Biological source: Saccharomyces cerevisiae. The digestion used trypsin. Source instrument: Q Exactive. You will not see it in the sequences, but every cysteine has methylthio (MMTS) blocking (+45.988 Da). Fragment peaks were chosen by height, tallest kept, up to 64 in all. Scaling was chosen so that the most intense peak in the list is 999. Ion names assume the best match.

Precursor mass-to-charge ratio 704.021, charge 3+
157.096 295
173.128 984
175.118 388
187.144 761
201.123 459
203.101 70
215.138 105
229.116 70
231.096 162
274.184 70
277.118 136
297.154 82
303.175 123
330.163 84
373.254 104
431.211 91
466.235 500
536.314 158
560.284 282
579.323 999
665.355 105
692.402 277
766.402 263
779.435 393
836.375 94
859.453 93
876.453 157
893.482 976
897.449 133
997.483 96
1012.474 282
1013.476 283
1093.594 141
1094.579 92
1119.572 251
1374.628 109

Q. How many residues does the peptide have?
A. It contains 17 residues.

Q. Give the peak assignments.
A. 173.128 a2+, 175.118 y1+, 201.123 b2+, 203.101 int TE-CO, 231.096 int TE, 277.118 int EF, 303.175 y2+, 431.211 b4+, 466.235 y3+, 579.323 y4+, 692.402 y5+, 779.435 y6+, 836.375 b7-H2O+, 876.453 y7-NH3+, 893.482 y7+, 1093.594 y9+

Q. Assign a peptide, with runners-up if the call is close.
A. TVTEFFEYSINSILYQR
Confidence: 99%
Probably mixed in: TLDLYKDFVDMTEYVVR, charge 3, m/z 703.02; its peaks: 215.138 b2+, 274.184 y2+, 330.163 b3+, 373.254 y3+, 536.314 y4+, 665.355 y5+, 766.402 y6+, 897.449 y7+, 1012.474 y8+